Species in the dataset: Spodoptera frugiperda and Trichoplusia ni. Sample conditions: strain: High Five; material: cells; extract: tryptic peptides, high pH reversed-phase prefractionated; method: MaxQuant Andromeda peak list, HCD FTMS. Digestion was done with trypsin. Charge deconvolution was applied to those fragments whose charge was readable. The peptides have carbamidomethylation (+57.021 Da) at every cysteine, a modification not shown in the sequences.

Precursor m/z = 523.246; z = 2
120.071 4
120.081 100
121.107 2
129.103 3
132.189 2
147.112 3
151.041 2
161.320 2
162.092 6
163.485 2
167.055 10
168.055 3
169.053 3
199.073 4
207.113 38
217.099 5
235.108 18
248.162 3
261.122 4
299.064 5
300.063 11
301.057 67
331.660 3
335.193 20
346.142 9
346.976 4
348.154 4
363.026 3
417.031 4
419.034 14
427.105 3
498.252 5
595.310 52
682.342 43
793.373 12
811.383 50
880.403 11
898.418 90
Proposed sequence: FSESPYSTK (high, 99%)
PTMs: none | Bonds covered: 8 of 8 | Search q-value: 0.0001 | Observed mass: 1044.477 Da | Residues whose order the peaks leave open: none
Labelled peaks: 120.081 immonium F; 898.418 y8; 595.310 y5; 811.383 y7; 682.342 y6; 207.113 a2; 335.193 y3; 235.108 b2; 793.373 y7-H2O; 880.403 y8-H2O; 346.142 b3-H2O; 217.099 b2-H2O; 498.252 y4; 348.154 internal SPY; 261.122 internal PY; 248.162 y2; 147.112 y1; 129.103 y1-H2O